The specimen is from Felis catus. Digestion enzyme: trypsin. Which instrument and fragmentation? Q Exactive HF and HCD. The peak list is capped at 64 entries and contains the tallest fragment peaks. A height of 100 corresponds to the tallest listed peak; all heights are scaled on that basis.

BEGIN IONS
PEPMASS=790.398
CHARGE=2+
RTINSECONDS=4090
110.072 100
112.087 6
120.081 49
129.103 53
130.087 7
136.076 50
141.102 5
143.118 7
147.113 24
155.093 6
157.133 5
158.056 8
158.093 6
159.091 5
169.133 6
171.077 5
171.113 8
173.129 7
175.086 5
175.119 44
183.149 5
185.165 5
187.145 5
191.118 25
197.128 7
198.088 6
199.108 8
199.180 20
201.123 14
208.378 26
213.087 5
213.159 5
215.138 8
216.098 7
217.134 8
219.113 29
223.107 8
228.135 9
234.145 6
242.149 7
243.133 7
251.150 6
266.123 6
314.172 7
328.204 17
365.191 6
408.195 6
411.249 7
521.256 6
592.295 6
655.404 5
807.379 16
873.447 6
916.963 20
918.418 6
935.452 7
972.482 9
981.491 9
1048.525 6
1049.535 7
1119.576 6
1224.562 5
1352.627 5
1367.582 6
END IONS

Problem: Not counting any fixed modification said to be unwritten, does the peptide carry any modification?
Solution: Negative.

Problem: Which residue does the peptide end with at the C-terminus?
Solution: Lysine, written K.

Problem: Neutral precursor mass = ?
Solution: It comes to 1578.781 Da, via (m/z − 1.00728) × 2.

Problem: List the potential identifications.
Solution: AFLEALQSQAEASSK - 99%

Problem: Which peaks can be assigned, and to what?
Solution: 129.103: y1-H2O; 120.081: Imm-F; 219.113: b2; 191.118: a2; 147.113: y1; 807.379: y8; 935.452: y9; 1049.535: y10 isotope; 314.172: LEA internal; 130.087: y1-NH3; 521.256: y5; 918.418: y9-NH3; 234.145: y2; 1119.576: y11; 1048.525: y10; 592.295: y6

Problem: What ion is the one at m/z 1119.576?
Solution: The peak at m/z 1119.576 is the ion y11, which here means the last 11 residues (ALQSQAEASSK), charge 1+.

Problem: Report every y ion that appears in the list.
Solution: y1, y2, y5, y6, y8, y9, y10 and y11.